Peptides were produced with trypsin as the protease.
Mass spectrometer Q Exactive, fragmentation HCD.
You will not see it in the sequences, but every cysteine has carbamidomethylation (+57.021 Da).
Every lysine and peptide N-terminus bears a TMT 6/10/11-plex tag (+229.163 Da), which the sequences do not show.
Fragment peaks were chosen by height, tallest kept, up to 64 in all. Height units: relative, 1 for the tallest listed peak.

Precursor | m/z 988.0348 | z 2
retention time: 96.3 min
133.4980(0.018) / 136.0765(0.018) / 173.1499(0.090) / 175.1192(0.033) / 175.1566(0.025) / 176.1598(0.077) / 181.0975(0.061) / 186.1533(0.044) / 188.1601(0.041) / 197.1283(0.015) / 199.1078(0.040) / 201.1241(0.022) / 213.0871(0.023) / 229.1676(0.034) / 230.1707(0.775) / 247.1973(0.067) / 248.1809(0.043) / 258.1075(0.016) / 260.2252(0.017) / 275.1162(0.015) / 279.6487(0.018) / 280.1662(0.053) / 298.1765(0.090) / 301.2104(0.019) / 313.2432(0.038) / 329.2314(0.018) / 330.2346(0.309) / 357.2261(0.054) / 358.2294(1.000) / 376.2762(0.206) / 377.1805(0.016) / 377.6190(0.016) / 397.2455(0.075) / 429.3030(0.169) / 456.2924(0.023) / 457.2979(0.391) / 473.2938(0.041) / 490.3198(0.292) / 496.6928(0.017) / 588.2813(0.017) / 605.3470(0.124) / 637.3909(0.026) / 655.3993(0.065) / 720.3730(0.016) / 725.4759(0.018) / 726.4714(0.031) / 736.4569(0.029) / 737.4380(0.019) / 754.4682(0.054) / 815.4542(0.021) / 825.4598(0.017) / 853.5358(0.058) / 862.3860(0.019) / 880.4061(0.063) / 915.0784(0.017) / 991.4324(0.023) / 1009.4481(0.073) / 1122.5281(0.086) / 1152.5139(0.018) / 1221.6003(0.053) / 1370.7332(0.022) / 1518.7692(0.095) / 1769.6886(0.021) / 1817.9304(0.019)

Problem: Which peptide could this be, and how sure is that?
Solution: QVPTVVIECDDNK (near certain)

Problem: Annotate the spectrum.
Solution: 181.0975 = int(PT-H2O) | 197.1283 = int(VP) | 199.1078 = int(PT) | 201.1241 = int(TV) | 230.1707 = intact tag | 280.1662 = int(VPT-H2O) | 298.1765 = int(VPT) | 330.2346 = a1 | 358.2294 = b1 | 376.2762 = y1 | 397.2455 = int(VPTV) | 429.3030 = a2 | 457.2979 = b2 | 473.2938 = y2-NH3 | 490.3198 = y2 | 605.3470 = y3 | 637.3909 = b4-H2O | 655.3993 = b4 | 720.3730 = y4 | 726.4714 = a5 | 736.4569 = b5-H2O | 737.4380 = b5-NH3 | 754.4682 = b5 | 853.5358 = b6 | 862.3860 = y5-H2O | 880.4061 = y5 | 991.4324 = y6-H2O | 1009.4481 = y6 | 1122.5281 = y7 | 1221.6003 = y8 | 1370.7332 = b10 | 1518.7692 = y11

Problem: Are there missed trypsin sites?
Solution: None were missed.

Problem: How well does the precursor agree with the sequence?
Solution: theoretical_mz=988.0322; error=+2.7 ppm.

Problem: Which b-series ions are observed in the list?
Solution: b1, b2, b4, b5, b6 and b10.